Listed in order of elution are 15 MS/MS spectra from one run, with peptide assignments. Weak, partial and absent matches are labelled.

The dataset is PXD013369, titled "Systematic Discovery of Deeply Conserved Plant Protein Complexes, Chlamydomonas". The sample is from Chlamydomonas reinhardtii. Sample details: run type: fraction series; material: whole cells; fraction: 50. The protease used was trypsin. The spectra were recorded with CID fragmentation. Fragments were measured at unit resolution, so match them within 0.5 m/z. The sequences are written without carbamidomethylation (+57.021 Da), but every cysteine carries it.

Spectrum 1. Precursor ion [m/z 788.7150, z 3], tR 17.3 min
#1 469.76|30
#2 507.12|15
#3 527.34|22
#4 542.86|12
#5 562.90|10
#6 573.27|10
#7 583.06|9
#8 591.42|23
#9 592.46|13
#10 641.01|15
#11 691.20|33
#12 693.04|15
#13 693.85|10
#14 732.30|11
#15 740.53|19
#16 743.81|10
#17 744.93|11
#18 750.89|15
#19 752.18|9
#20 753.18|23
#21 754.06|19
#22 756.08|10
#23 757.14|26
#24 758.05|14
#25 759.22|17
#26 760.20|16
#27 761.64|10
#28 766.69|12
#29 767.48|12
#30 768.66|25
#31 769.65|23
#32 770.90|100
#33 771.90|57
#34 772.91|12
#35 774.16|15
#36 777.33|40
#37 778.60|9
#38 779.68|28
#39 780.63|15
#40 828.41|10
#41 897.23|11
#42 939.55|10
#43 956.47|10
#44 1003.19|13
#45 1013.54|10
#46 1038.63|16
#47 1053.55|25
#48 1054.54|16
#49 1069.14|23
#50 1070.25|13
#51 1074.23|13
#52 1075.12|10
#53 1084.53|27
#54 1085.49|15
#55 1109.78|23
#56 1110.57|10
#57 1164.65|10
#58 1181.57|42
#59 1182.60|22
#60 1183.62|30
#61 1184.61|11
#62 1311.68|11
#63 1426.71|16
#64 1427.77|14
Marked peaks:
- 591.42: b_15(2+)
- 939.55: y_9
- 1181.57: b_15
Match: GAAAAAGSQEAGPAAGGEGGELPVPDR isolated at M+1
Assignment confidence: 0.30
Other contenders: something else - 0.70

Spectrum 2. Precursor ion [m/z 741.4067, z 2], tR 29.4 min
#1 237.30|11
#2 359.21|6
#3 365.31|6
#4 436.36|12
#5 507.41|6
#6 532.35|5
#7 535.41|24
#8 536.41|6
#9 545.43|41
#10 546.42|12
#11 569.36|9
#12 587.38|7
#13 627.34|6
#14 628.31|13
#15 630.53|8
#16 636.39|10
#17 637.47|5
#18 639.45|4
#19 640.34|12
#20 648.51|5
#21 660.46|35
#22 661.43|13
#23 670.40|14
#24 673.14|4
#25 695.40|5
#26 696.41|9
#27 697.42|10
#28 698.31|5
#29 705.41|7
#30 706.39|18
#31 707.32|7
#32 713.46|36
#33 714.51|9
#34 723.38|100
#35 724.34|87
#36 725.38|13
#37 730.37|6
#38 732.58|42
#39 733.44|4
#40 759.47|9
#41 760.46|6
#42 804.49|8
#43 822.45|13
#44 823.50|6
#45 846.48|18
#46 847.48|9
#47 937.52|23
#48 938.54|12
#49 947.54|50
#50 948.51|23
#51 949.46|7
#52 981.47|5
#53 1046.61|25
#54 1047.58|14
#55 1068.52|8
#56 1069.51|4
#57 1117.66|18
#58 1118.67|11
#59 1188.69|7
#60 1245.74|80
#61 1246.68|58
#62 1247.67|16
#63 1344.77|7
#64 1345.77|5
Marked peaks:
- 237.30: b_2
- 359.21: y_3
- 365.31: b_4
- 436.36: b_5
- 507.41: a_6
- 535.41: b_6
- 536.41: b_6 13C
- 545.43: y_5
- 546.42: y_5 13C
- 636.39: b_7
- 637.47: b_7 13C
- 660.46: y_6
- 661.43: y_6 13C
- 673.14: y_14(2+)
- 695.40: a_8
- 705.41: b_8-18
- 723.38: b_8
- 732.58: prec-18(2+)
- 759.47: y_7
- 760.46: y_7 13C
- 804.49: b_9-18
- 822.45: b_9
- 823.50: b_9 13C
- 846.48: y_8
- 847.48: y_8 13C
- 937.52: b_10
- 938.54: b_10 13C
- 947.54: y_9
- 948.51: y_9 13C
- 1046.61: y_10
- 1047.58: y_10 13C
- 1117.66: y_11
- 1118.67: y_11 13C
- 1188.69: y_12
- 1245.74: y_13
- 1246.68: y_13 13C
- 1344.77: y_14
- 1345.77: y_14 13C
Match: HVGAAVTSVN[Deamidated]SVLAR
Assignment confidence: 0.98
Other contenders: none
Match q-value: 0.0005

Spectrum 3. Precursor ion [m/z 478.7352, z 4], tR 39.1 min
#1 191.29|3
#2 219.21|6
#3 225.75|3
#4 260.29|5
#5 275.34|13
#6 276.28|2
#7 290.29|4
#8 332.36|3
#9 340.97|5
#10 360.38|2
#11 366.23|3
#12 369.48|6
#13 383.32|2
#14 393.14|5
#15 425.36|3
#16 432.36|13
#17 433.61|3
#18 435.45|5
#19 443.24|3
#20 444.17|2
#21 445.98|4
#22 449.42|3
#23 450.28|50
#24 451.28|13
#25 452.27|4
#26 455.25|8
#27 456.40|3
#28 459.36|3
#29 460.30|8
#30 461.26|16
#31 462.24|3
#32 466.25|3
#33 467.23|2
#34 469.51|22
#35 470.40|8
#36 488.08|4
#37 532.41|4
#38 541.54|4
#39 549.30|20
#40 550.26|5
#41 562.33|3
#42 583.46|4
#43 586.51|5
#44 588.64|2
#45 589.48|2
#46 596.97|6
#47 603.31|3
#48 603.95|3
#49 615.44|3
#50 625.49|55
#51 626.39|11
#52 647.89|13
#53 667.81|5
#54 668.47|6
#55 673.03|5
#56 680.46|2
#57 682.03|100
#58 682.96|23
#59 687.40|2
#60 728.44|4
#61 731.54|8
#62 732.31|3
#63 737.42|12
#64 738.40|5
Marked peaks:
- 275.34: y_4(2+)
- 290.29: y_2
- 450.28: y_3
- 451.28: y_3 13C
- 549.30: y_4
- 550.26: y_4 13C
- 625.49: b_11(2+)
- 682.03: b_12(2+)
- 731.54: b_13(2+)
Match: THLAEFHQVEGLVCDR isolated at M+1
Assignment confidence: 0.98
Other contenders: none
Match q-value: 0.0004

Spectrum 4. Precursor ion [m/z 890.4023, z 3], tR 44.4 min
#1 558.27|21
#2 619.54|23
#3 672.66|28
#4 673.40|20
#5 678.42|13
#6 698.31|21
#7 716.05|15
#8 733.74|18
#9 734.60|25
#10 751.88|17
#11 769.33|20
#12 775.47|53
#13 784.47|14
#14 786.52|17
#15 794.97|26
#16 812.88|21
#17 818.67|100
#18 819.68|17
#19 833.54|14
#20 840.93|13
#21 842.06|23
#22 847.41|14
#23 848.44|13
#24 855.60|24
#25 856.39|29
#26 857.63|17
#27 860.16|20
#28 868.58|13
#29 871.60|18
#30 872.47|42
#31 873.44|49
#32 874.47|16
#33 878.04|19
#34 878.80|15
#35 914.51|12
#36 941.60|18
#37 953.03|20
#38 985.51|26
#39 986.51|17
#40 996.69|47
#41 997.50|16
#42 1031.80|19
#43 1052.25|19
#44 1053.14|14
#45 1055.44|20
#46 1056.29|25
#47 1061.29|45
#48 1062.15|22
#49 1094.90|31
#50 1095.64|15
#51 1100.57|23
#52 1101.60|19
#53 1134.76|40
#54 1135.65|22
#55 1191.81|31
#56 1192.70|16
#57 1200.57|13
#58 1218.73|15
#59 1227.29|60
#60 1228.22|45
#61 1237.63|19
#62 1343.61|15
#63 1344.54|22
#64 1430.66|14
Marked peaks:
- 558.27: y_4
- 619.54: y_10(2+)
- 673.40: y_5
- 716.05: b_13(2+)
- 734.60: y_12(2+)
- 775.47: b_14-18(2+)
- 784.47: b_14(2+)
- 786.52: y_6
- 794.97: y_20(3+)
- 818.67: y_21(3+)
- 842.06: b_15(2+)
- 868.58: b_16-18(2+)
- 914.51: y_7
- 941.60: b_17(2+)
- 953.03: y_16(2+)
- 985.51: y_8
- 986.51: y_8 13C
- 996.69: y_17(2+)
- 1055.44: b_19(2+)
- 1061.29: y_18(2+)
- 1100.57: y_9
- 1101.60: y_9 13C
- 1134.76: y_19(2+)
- 1191.81: y_20(2+)
- 1200.57: b_11
- 1227.29: y_21(2+)
- 1237.63: y_10
- 1430.66: b_13
Match: TLANFESGHQDMVHDAQLDYYGR isolated at M+2
Assignment confidence: 0.99
Other contenders: none
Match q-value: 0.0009

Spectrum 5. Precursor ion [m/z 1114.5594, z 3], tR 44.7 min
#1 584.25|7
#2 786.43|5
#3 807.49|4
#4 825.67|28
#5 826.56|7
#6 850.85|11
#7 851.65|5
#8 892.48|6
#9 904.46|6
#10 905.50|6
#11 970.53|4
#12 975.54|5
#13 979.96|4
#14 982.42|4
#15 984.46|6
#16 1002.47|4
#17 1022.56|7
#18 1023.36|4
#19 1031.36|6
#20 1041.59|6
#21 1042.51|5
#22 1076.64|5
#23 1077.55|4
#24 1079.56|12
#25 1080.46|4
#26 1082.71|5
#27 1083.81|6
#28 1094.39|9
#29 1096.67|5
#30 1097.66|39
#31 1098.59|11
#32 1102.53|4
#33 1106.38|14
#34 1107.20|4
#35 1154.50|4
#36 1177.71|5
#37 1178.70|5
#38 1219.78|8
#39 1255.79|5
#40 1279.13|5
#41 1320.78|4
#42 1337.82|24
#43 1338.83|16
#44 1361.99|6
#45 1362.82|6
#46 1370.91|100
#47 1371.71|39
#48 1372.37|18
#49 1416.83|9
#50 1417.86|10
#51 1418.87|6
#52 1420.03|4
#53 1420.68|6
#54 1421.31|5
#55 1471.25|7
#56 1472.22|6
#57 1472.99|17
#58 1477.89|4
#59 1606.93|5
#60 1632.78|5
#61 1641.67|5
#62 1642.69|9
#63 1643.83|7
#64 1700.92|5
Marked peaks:
- 584.25: b_6-18
- 786.43: b_8
- 850.85: y_19(2+)
- 904.46: y_10
- 970.53: b_10
- 975.54: y_11
- 1076.64: y_12
- 1077.55: y_12 13C
- 1082.71: b_22(2+)
- 1177.71: y_13
- 1416.83: y_16
- 1641.67: b_16
Match: LGCATVPSPSEVKDAEPDAPAATTAATATTAAVAK isolated at M+1
Assignment confidence: 0.90
Other contenders: none
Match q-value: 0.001

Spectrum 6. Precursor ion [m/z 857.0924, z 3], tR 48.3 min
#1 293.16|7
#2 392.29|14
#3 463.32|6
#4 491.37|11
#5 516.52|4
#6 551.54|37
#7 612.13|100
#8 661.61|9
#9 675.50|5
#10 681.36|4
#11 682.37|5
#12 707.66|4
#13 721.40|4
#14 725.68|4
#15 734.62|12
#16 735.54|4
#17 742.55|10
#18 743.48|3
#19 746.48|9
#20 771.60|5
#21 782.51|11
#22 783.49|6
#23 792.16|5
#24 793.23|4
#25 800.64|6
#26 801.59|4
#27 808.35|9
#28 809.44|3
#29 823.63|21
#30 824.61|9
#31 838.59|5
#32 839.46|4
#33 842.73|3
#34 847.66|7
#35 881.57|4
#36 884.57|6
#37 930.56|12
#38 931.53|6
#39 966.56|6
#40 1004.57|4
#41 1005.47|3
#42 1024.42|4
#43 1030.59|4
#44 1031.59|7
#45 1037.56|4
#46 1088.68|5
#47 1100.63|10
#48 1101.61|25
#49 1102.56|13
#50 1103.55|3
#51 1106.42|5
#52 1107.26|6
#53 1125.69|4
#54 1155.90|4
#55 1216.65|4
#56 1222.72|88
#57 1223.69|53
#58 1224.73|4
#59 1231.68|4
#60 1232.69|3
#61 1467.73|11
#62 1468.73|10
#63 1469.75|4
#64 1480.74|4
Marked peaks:
- 551.54: y_10(2+)
- 721.40: y_6
- 734.62: b_13(2+)
- 771.60: b_7
- 808.35: y_7
- 809.44: y_7 13C
- 884.57: b_8
- 1004.57: y_9
- 1088.68: b_10
- 1101.61: y_10
- 1102.56: y_10 13C
- 1216.65: y_11
- 1467.73: b_13
- 1468.73: b_13 13C
- 1480.74: y_13
Match: KGAQCIIIGFYTDPPVSAQTCNK isolated at M+1
Assignment confidence: 0.90
Other contenders: none
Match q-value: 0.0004

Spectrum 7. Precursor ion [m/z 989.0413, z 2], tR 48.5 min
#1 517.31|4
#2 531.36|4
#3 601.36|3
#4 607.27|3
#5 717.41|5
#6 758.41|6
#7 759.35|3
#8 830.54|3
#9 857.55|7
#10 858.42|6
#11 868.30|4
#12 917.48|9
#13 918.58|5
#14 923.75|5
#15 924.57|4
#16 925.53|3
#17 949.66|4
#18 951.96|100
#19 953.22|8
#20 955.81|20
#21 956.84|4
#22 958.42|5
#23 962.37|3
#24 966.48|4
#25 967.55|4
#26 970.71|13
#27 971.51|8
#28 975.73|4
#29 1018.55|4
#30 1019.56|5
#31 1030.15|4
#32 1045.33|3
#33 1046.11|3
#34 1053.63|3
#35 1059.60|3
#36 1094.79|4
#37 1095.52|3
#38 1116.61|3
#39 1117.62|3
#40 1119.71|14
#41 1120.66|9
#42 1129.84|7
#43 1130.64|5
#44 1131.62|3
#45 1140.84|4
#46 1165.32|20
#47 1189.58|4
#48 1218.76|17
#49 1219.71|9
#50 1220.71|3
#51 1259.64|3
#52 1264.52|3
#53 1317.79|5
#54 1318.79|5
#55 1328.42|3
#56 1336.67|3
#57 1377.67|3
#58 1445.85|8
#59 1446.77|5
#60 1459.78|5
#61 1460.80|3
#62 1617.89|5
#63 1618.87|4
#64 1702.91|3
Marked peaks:
- 517.31: y_4
- 531.36: b_5
- 717.41: y_6
- 758.41: b_7
- 759.35: b_7 13C
- 830.54: y_7
- 857.55: b_8
- 917.48: y_8
- 918.58: y_8 13C
- 958.42: b_9
- 1018.55: y_9
- 1059.60: b_10
- 1119.71: y_10
- 1120.66: y_10 13C
- 1218.76: y_11
- 1219.71: y_11 13C
- 1259.64: b_12
- 1317.79: y_12
- 1318.79: y_12 13C
- 1445.85: y_13
- 1446.77: y_13 13C
- 1459.78: b_14
- 1460.80: b_14 13C
- 1617.89: y_15
- 1618.87: y_15 13C
Match: MKVGDQVVTTSITVLEQK isolated at M+1
Assignment confidence: 0.99
Other contenders: none
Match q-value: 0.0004

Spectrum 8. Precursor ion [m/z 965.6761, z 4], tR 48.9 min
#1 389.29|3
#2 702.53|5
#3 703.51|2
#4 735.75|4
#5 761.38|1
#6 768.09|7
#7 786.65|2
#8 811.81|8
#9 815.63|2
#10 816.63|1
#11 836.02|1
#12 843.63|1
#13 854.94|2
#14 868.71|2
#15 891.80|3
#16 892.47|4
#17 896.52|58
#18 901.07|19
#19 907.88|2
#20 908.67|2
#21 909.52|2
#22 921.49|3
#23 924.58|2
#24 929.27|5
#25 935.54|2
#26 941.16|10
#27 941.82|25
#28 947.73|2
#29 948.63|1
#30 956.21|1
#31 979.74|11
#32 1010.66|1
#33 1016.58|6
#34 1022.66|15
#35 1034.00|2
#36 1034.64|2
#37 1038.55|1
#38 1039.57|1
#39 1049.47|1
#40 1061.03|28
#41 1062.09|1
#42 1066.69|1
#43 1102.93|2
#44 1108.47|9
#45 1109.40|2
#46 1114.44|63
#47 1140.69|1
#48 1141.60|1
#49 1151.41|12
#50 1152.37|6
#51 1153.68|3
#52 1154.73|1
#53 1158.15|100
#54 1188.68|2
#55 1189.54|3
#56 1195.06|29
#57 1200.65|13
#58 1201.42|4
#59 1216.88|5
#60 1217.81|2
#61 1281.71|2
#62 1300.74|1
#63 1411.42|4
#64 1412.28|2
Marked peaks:
- 389.29: b_3
- 702.53: y_6
- 703.51: y_6 13C
- 811.81: y_21(3+)
- 815.63: y_7
- 816.63: y_7 13C
- 924.58: b_7
- 941.16: y_24(3+)
- 1034.00: y_18(2+)
- 1151.41: y_20(2+)
- 1153.68: y_11
- 1154.73: y_11 13C
- 1200.65: y_30(3+)
- 1216.88: y_21(2+)
- 1411.42: y_24(2+)
Match: FLQMCDENPYEMPHHDEAQWFSGGHLGTQIQR isolated at M+1
Assignment confidence: 0.80
Other contenders: something else - 0.20

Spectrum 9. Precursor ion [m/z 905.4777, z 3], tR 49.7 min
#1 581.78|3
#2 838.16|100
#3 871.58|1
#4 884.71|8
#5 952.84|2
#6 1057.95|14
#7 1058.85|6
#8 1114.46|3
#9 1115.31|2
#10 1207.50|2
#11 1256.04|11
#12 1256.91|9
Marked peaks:
- 581.78: y_10(2+)
- 884.71: y_8-17
- 1057.95: y_18(2+)
- 1114.46: y_19(2+)
- 1256.04: y_22(2+)
Match: TTPGELPLPWSEKDPYKLPSSIEK isolated at M+2
Assignment confidence: 0.90
Other contenders: none
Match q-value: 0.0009

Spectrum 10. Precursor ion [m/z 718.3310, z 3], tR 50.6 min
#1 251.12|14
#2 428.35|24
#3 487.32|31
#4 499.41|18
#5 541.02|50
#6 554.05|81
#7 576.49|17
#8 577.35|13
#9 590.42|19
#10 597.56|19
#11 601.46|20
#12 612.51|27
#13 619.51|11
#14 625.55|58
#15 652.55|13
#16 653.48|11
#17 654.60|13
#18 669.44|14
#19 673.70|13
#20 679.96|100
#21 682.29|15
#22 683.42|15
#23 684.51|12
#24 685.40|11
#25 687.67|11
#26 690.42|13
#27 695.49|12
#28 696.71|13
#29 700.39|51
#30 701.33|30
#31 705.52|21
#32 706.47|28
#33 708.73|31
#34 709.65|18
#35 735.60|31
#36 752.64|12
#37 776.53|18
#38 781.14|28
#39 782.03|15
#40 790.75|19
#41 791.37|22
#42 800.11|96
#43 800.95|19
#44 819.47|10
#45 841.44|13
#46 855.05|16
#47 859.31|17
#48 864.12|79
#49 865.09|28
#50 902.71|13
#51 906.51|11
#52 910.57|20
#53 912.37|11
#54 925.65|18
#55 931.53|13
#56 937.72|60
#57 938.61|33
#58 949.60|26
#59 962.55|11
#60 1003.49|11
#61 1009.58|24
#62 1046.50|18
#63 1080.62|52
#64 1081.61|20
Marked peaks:
- 251.12: a_2
- 554.05: y_9(2+)
- 576.49: y_14(3+)
- 590.42: y_4
- 625.55: y_15(3+)
- 679.96: y_16(3+) or b_11-18(2+)
- 705.52: y_5
- 735.60: y_12(2+)
- 776.53: y_6
- 800.11: y_13(2+)
- 864.12: y_14(2+)
- 931.53: b_7
- 937.72: y_15(2+)
- 962.55: y_7
- 1003.49: b_16(2+)
- 1046.50: b_8
Match: DYFKETFDGSWADRWTK isolated at M+1
Assignment confidence: 0.99
Other contenders: none
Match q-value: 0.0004

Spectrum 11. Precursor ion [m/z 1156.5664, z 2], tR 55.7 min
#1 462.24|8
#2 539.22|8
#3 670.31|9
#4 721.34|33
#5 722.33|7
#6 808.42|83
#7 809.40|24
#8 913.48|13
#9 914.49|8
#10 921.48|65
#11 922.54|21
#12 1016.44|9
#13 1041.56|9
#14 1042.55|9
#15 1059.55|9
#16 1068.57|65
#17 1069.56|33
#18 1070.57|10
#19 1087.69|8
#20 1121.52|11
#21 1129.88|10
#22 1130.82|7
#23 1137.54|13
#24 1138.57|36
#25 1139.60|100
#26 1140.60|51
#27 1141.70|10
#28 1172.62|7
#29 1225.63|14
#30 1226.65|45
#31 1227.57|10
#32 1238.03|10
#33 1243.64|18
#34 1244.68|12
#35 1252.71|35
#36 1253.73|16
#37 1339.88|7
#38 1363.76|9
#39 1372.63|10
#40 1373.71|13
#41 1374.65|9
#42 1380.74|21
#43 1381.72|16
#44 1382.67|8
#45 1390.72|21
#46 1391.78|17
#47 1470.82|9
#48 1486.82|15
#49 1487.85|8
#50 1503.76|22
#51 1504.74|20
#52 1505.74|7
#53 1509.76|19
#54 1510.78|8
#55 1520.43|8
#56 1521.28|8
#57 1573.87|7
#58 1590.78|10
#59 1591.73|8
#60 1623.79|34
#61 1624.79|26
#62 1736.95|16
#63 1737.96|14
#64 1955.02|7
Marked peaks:
- 462.24: y_4
- 670.31: b_6-18
- 721.34: y_7
- 722.33: y_7 13C
- 808.42: y_8
- 809.40: y_8 13C
- 913.48: b_8-18
- 921.48: y_9
- 922.54: y_9 13C
- 1041.56: b_9-18
- 1059.55: b_9
- 1068.57: y_10
- 1069.56: y_10 13C
- 1121.52: y_11-18
- 1139.60: y_11
- 1140.60: y_11 13C
- 1172.62: b_10
- 1225.63: b_11-18
- 1226.65: b_11-17
- 1227.57: b_11-17 13C
- 1243.64: b_11
- 1244.68: b_11 13C
- 1252.71: y_12
- 1253.73: y_12 13C
- 1363.76: y_13-17
- 1372.63: b_12-18
- 1373.71: b_12-17
- 1374.65: b_12-17 13C
- 1380.74: y_13
- 1381.72: y_13 13C
- 1390.72: b_12
- 1391.78: b_12 13C
- 1486.82: b_13-17
- 1487.85: b_13-17 13C
- 1503.76: b_13
- 1504.74: b_13 13C
- 1509.76: y_14
- 1510.78: y_14 13C
- 1573.87: b_14-17
- 1590.78: b_14
- 1591.73: b_14 13C
- 1623.79: y_15
- 1624.79: y_15 13C
- 1736.95: y_16
- 1737.96: y_16 13C
- 1955.02: y_18
Match: EQVSMLNEQIAFLSGSDSSIR isolated at M+1
Assignment confidence: 0.99
Other contenders: none
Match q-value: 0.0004

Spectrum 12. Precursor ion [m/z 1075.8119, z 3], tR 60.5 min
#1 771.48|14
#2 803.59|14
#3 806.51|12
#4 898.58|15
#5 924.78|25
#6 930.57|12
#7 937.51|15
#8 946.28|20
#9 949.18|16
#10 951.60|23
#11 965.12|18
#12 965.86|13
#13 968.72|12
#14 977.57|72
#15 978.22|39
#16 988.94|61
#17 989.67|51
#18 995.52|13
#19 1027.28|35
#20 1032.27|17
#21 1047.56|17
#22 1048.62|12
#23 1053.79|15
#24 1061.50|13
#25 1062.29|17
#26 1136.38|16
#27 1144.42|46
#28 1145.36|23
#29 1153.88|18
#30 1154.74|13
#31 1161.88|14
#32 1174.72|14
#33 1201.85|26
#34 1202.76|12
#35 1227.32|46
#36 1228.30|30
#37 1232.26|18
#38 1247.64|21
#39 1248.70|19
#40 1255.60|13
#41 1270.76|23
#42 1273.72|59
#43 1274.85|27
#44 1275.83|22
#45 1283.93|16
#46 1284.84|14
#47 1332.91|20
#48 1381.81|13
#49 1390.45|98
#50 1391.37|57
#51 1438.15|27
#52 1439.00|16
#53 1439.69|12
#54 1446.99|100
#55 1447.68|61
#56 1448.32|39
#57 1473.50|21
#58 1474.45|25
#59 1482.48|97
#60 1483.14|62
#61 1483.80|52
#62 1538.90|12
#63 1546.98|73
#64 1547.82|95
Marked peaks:
- 771.48: b_7
- 803.59: b_14(2+)
- 924.78: b_16(2+)
- 937.51: y_8
- 988.94: b_17(2+)
- 1047.56: b_9
- 1048.62: b_9 13C
- 1144.42: b_19(2+)
- 1153.88: y_19(2+)
- 1201.85: b_20(2+)
- 1227.32: y_20(2+)
- 1247.64: y_10
- 1248.70: y_10 13C
- 1283.93: y_21(2+)
- 1332.91: b_22(2+) or y_22(2+)
- 1390.45: b_23(2+) or y_23(2+)
- 1446.99: b_24(2+)
- 1482.48: b_25(2+)
- 1546.98: b_26(2+)
Match: INDTDVIFEGEDKENQEYFDFDDIAEI isolated at M+2
Assignment confidence: 0.45
Other contenders: INDTDVIFEGEDKEN[Deamidated]QEYFDFDDIAEI isolated at M+1 - 0.45; INDTDVIFEGEDKENQ[Deamidated]EYFDFDDIAEI isolated at M+1 - 0.10

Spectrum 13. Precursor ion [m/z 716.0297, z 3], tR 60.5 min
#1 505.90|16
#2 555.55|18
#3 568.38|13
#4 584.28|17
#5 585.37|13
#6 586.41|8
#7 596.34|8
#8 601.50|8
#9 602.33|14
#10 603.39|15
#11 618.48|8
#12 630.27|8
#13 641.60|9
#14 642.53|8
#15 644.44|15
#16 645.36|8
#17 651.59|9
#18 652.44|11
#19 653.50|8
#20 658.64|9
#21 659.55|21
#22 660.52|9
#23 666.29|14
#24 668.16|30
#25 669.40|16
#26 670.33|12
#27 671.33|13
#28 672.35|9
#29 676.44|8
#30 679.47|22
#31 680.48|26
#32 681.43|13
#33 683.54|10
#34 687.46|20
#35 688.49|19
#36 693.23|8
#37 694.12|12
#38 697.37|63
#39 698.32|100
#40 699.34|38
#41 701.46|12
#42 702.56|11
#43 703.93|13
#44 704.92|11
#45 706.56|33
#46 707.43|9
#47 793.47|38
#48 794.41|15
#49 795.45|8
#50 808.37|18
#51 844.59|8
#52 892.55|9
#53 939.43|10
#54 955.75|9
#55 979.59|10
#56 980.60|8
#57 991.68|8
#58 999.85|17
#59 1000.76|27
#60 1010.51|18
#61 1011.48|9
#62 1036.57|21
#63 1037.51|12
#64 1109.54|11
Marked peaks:
- 555.55: b_10(2+)
- 568.38: y_11(2+)
- 596.34: b_5
- 668.16: b_13-18(2+)
- 679.47: y_6
- 793.47: y_7
- 794.41: y_7 13C
- 808.37: b_7
- 892.55: y_8
- 939.43: b_8
- 979.59: y_9
- 1010.51: b_9
- 1011.48: b_9 13C
- 1036.57: y_10
- 1037.51: y_10 13C
- 1109.54: b_10
Match: MSYDVLVMAVGSVNNTFGIK isolated at M+1
Assignment confidence: 0.90
Other contenders: none
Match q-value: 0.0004

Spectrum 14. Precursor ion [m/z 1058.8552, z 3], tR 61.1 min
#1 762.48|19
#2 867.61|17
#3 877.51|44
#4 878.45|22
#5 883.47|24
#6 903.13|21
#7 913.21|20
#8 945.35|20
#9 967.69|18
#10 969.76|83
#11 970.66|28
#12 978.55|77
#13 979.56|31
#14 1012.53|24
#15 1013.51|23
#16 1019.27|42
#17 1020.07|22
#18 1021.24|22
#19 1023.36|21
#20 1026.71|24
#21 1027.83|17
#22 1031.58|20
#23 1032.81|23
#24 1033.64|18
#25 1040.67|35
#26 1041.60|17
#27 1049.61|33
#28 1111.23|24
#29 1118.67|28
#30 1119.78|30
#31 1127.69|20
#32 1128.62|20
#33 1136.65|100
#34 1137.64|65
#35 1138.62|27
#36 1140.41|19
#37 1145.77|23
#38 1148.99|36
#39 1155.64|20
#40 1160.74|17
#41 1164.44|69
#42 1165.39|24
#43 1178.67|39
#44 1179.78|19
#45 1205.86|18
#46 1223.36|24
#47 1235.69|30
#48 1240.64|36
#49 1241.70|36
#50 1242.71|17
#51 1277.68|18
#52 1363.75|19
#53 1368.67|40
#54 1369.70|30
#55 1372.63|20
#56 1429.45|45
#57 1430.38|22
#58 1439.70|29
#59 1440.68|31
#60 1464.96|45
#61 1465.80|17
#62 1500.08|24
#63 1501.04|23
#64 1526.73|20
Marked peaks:
- 762.48: y_7
- 867.61: y_17(2+)
- 877.51: y_8
- 878.45: y_8 13C
- 883.47: b_7
- 903.13: y_18(2+)
- 913.21: b_16(2+)
- 969.76: b_17(2+)
- 978.55: y_9
- 979.56: y_9 13C
- 1012.53: b_8
- 1019.27: b_18(2+)
- 1031.58: y_10-18
- 1049.61: y_10
- 1127.69: b_9
- 1136.65: y_11
- 1137.64: y_11 13C
- 1145.77: y_22(2+)
- 1148.99: b_21(2+)
- 1235.69: y_12
- 1240.64: b_10
- 1241.70: b_10 13C
- 1368.67: b_11
- 1369.70: b_11 13C
- 1439.70: b_12
- 1440.68: b_12 13C
- 1500.08: b_28(2+)
- 1526.73: b_13
Match: LSYEQYVEDLQASGLQLVSATDCTALAAR isolated at M+2
Assignment confidence: 0.80
Other contenders: something else - 0.20

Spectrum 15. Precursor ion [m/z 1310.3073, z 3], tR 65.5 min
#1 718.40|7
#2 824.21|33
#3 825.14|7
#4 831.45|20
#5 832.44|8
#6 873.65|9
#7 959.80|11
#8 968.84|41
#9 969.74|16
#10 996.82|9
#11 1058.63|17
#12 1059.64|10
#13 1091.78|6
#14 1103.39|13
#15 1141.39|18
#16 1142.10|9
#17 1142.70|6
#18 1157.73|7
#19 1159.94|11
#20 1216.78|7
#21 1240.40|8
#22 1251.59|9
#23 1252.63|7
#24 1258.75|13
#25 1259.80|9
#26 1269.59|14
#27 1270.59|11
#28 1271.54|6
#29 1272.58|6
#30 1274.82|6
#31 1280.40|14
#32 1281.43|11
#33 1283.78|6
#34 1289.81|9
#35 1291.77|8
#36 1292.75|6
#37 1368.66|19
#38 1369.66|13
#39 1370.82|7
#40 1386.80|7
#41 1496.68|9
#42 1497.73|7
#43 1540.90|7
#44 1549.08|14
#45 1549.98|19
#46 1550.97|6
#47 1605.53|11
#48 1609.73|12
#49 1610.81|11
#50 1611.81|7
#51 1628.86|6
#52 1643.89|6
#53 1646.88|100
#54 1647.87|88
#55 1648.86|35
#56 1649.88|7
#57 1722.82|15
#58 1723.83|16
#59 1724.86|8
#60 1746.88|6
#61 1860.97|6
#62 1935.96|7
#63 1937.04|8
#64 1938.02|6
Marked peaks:
- 718.40: y_6
- 824.21: y_14(2+)
- 831.45: y_7
- 832.44: y_7 13C
- 873.65: y_15(2+)
- 968.84: b_17(2+)
- 996.82: y_17(2+)
- 1058.63: y_9
- 1059.64: y_9 13C
- 1103.39: y_19(2+)
- 1141.39: b_20(2+)
- 1157.73: y_10
- 1159.94: y_20(2+)
- 1216.78: y_21(2+)
- 1251.59: b_11-18
- 1258.75: y_11
- 1259.80: y_11 13C
- 1269.59: b_11
- 1270.59: b_11 13C
- 1368.66: b_12
- 1369.66: b_12 13C
- 1386.80: y_12
- 1496.68: b_13
- 1497.73: b_13 13C
- 1609.73: b_14
- 1610.81: b_14 13C
- 1628.86: y_14-18
- 1646.88: y_14
- 1647.87: y_14 13C
- 1722.82: b_15
- 1723.83: b_15 13C
- 1860.97: y_16
Match: QFPMCGFSNTVVQILN[Deamidated]VMDVPYQTVNILEDDAIR isolated at M+1
Assignment confidence: 0.70
Other contenders: QFPMCGFSNTVVQ[Deamidated]ILNVMDVPYQTVNILEDDAIR isolated at M+1 - 0.05; something else - 0.25